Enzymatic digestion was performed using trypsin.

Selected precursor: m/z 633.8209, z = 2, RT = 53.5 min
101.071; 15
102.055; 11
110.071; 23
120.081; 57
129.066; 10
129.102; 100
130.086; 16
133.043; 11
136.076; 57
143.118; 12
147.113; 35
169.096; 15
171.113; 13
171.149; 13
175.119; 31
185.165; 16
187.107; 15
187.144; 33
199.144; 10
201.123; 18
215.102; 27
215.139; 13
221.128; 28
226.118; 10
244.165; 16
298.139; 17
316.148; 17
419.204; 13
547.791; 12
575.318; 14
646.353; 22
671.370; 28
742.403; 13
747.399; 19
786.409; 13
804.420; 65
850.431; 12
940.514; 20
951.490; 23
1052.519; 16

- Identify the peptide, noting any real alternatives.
  VDTFGTATVAER
P(correct): 99%

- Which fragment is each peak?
  102.055: Imm-E | 120.081: Imm-F | 175.119: y1 | 187.107: a2 | 215.102: b2 | 298.139: b3-H2O | 316.148: b3 | 575.318: y5 | 646.353: y6 | 747.399: y7 | 786.409: y8-H2O | 804.420: y8 | 951.490: y9

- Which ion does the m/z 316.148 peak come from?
  Ion b3 is the peak at m/z 316.148: the first 3 residues (VDT), charge 1+.